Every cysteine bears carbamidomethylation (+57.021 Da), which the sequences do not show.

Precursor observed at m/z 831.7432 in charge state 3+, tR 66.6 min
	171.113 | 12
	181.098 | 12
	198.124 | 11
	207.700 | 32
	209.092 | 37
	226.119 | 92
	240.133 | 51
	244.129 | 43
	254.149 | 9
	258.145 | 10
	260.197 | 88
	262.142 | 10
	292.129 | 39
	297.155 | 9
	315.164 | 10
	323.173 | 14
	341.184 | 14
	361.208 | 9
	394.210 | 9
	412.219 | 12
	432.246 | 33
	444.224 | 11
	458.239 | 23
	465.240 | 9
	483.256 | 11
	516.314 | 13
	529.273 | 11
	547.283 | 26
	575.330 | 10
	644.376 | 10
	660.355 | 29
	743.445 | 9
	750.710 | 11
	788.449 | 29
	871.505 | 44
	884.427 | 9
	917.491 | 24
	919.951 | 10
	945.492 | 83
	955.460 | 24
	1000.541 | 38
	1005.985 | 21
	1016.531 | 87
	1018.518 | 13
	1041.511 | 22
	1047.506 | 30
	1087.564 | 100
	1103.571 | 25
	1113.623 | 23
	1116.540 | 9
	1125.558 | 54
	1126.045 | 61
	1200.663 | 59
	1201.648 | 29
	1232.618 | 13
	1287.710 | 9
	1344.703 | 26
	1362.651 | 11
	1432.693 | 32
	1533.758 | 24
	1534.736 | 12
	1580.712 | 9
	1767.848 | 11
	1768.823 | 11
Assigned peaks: {"226.119": "b2-H2O", "260.197": "y2", "1125.558": "y21++", "240.133": "int(PAA)", "244.129": "b2", "432.246": "y4", "1432.693": "y12", "788.449": "y7", "660.355": "y6", "1103.571": "y9", "955.460": "y17++", "917.491": "y8", "1533.758": "y13", "1041.511": "y19++", "1005.985": "y18++", "341.184": "b3", "323.173": "b3-H2O", "1232.618": "y10", "412.219": "b4", "1767.848": "y15", "483.256": "b5", "444.224": "int(WEK)", "258.145": "int(EK)", "919.951": "y16++", "315.164": "int(AATA)", "884.427": "y15++", "465.240": "b5-H2O", "394.210": "b4-H2O", "1116.540": "y21-H2O++"}
Best candidate: DKPAATAASFTAEEWEKIDGDIK (prob. 99%)
Elemental formula: C110H169N27O39 | Monoisotopic mass: 2492.2071 Da | Error: +0.3 ppm | Bonds covered: 16 of 22 | Taxon: Homo sapiens | Order not fixed by the main ion series: D1-K2, S9-F10, A12-E13, I18-D19, G20-D21, I22-K23

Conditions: Organism: Homo sapiens. The peptides result from digestion with trypsin. Note that the data were acquired on Q Exactive HF with HCD fragmentation.